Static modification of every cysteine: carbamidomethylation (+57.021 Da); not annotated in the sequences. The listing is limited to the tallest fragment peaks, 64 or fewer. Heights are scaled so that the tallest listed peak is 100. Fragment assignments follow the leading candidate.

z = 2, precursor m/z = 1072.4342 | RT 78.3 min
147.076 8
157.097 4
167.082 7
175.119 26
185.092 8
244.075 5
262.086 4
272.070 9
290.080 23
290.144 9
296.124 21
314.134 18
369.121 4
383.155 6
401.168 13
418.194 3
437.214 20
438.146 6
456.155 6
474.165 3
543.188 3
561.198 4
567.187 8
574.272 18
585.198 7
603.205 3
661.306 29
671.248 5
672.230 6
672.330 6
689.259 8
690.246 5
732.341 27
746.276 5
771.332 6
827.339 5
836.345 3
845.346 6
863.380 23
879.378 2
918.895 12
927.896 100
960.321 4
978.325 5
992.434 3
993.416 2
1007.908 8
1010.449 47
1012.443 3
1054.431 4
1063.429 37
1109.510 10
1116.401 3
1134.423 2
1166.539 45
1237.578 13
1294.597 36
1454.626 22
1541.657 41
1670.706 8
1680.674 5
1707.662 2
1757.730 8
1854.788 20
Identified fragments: 175.119 -> y1 +R; 290.144 -> y2 +D; 437.214 -> y3 +F; 574.272 -> y4 +H; 661.306 -> y5 +S; 732.341 -> y6 +A; 863.380 -> y7 +M; 1010.449 -> y8 +F; 1109.510 -> y9 +V; 1166.539 -> y10 +G; 1237.578 -> y11 +A; 1294.597 -> y12 +G; 1454.626 -> y13 +C; 1541.657 -> y14 +S; 771.332 -> y14^2; 1670.706 -> y15 +E; 1757.730 -> y16 +S; 879.378 -> y16^2; 1854.788 -> y17 +P; 927.896 -> y17^2; 1007.908 -> y18^2 +C; 290.080 -> b2 +EC; 474.165 -> b4 +PS; 603.205 -> b5 +E; 690.246 -> b6 +S; 978.325 -> b9 +CGA; 1134.423 -> b11 +GV; 1707.662 -> b16; 992.434 -> y8-H2O; 993.416 -> y8-NH3; 827.339 -> y15-NH3^2; 918.895 -> y17-H2O^2; 272.070 -> b2-H2O; 369.121 -> b3-H2O; 456.155 -> b4-H2O; 585.198 -> b5-H2O; 672.230 -> b6-H2O; 960.321 -> b9-H2O; 1116.401 -> b11-H2O; 262.086 -> a2; 1063.429 -> parent-H2O^2; 157.097 -> int. GV; 167.082 -> int. PS-H2O; 185.092 -> int. PS; 296.124 -> int. PSE-H2O; 314.134 -> int. PSE; 401.168 -> int. PSES; 561.198 -> int. PSESC
Proposed peptide: ECPSESCGAGVFMASHFDR (prob. 0.99)
Chemical formula: C88H130N26O31S3
Theoretical neutral mass: 2142.8557 Da
Cleavages seen: 18 of 18
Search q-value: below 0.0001
Protein: Ubiquitin-ribosomal protein eS31 fusion protein (NEMVEDRAFT_v1g159364, A7RJ25)
Residues whose order the peaks leave open: none

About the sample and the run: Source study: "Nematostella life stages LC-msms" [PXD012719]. The biological source of the sample is Nematostella vectensis. Digest: trypsin. Data were collected with HCD fragmentation on Q Exactive.